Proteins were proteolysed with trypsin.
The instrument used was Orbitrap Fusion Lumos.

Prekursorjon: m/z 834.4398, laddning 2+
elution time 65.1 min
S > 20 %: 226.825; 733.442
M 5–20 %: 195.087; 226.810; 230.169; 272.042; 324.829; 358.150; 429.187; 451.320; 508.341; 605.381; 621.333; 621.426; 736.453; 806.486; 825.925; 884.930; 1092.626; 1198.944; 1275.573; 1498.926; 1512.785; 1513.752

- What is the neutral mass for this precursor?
  1666.865 Da. Working: subtract the proton mass 1.00728 from the m/z, then multiply by 2.

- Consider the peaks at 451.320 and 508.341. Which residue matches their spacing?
  For a gap of 57.021, the match is glycine (G), with residue mass 57.021.

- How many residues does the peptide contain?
  It contains 12 residues.

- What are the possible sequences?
    HGYAFNELDLGK(+304.21) (0.99)

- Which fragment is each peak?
  451.320 (y1) | 508.341 (y2) | 621.426 (y3) | 736.453 (y4) | 1092.626 (y7) | 195.087 (b2) | 358.150 (b3) | 429.187 (b4) | 1512.785 (y11-H2O) | 825.925 (precursor-NH3++)

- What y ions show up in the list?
  y1, y2, y3, y4 and y7.

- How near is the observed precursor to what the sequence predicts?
  Compared with the calculated m/z (834.4393), the error amounts to +0.7 ppm.

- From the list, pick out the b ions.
  b2, b3 and b4.

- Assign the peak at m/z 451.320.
  m/z 451.320, ion y1, the last residue (K), charge 1+.